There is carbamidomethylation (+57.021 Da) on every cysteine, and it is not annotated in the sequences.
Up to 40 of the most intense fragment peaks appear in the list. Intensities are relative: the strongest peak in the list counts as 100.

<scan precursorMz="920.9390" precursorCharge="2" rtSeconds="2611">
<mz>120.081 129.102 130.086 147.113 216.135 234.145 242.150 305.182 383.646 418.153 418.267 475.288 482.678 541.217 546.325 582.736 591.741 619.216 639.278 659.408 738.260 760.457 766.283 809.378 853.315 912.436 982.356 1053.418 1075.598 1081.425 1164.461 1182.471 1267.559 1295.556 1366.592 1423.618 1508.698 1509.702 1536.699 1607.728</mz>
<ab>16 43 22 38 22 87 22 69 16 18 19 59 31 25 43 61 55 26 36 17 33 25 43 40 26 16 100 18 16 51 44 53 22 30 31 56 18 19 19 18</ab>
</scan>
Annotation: 147.113 (y1 +K) | 234.145 (y2 +S) | 305.182 (y3 +A) | 418.267 (y4 +L) | 475.288 (y5 +G) | 546.325 (y6 +A) | 659.408 (y7 +L) | 760.457 (y8 +T) | 1075.598 (y11 +SEV) | 619.216 (b6) | 766.283 (b7 +F) | 853.315 (b8 +S) | 982.356 (b9 +E) | 1081.425 (b10 +V) | 1182.471 (b11 +T) | 1295.556 (b12 +L) | 1366.592 (b13 +A) | 1423.618 (b14 +G) | 1536.699 (b15 +L) | 1607.728 (b16 +A) | 129.102 (y1-H2O) | 130.086 (y1-NH3) | 216.135 (y2-H2O) | 1164.461 (b11-H2O) | 1267.559 (a12) | 1508.698 (a15) | 912.436 (p-NH3^2) | 242.150 (internal LAG) | 120.081 (imm(F)) | 1509.702 (a15 iso1)
Call: M(ox)S(-h2o)SNSNFSEVTLAGLASK (30%); alternatively M(ox)SS(-h2o)NSNFSEVTLAGLASK (30%); alternatively M(ox)SSNS(-h2o)NFSEVTLAGLASK (30%)
Protein match: Supervillin (SVIL, O95425) | Species: Homo sapiens | Measured neutral mass: 1839.863 Da

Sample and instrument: The sample originates from Homo sapiens. Experimental condition: strain: HEK293T; material: cells; genotype: control vector; treatment: control (empty vector); extract: anti-Flag immunoprecipitation. Proteins were digested with trypsin. MS2 spectra: HCD, acquired on Orbitrap Fusion Lumos.